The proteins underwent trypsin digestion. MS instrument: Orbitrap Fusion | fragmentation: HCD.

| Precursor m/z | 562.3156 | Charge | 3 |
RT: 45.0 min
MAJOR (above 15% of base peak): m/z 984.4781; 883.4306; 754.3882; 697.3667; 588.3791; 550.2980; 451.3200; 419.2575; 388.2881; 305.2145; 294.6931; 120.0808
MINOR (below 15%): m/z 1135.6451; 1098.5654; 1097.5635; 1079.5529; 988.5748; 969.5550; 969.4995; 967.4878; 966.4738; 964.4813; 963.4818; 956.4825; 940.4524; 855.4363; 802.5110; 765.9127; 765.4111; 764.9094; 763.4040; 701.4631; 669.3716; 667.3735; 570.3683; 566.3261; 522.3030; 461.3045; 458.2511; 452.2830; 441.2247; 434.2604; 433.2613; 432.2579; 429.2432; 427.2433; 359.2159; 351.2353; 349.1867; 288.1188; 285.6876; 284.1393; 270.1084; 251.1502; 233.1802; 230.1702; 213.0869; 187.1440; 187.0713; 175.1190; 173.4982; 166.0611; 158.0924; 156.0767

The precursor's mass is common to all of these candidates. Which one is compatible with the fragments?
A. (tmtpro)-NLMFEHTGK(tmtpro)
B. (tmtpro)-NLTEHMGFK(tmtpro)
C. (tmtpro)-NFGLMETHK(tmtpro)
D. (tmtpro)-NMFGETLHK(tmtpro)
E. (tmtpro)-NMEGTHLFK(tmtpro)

(tmtpro)-NMFGETLHK(tmtpro), listed as D. Matched b and y ions per candidate: 2 for A, 2 for B, 6 for C, 15 for D and 4 for E.

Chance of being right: 99%
Annotation: 120.0808 imm(F) | 187.0713 internal-GE | 251.1502 internal-LH | 270.1084 internal-GET-H2O | 288.1188 internal-GET | 294.6931 y2++ | 305.2145 whole tag | 351.2353 y3++ | 419.2575 b1+ | 451.3200 y1+ | 522.3030 a2+ | 550.2980 b2+ | 570.3683 y2-H2O+ | 588.3791 y2+ | 669.3716 a3+ | 697.3667 b3+ | 701.4631 y3+ | 754.3882 b4+ | 802.5110 y4+ | 855.4363 a5+ | 883.4306 b5+ | 956.4825 a6+ | 966.4738 b6-H2O+ | 984.4781 b6+ | 988.5748 y6+ | 1079.5529 b7-H2O+ | 1097.5635 b7+ | 1098.5654 b7+ iso1 | 1135.6451 y7+